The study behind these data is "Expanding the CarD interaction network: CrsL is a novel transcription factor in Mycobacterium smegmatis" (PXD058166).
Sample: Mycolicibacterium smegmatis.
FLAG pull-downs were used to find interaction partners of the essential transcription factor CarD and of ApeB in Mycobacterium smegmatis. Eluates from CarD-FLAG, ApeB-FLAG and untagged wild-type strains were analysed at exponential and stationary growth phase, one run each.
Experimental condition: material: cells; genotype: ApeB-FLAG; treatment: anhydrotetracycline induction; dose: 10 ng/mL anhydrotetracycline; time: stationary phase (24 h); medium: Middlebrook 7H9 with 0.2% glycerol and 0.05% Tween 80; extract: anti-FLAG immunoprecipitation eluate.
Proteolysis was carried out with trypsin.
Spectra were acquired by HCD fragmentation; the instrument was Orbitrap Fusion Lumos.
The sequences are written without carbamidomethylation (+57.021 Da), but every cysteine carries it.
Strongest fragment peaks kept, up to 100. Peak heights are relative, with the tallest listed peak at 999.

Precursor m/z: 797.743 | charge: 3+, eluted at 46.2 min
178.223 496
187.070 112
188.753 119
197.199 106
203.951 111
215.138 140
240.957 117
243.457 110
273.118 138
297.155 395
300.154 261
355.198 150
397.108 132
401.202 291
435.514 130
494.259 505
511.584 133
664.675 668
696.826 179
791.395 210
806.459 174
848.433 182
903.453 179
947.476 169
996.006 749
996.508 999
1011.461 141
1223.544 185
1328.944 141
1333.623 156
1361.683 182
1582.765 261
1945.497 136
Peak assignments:
494.259	y4
791.395	y14(2+)
947.476	y17(2+)
996.006	y18(2+)
187.070	b2
300.154	b3
401.202	b4
903.453	y16-17(2+)
297.155	PAQ internal
996.508	y18(2+)+i
Likeliest peptide: ADLTPAQISAVDAAHIWHPYSK [probable, 90%]
Theoretical neutral mass: 2390.2019 Da
Explained intensity: 47%
Bond coverage: 6 of 21
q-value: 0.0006
Protein: Adenosylmethionine-8-amino-7-oxononanoate aminotransferase (bioA, I7FDI4)
Residues: 2-23
Measured neutral mass: 2390.207 Da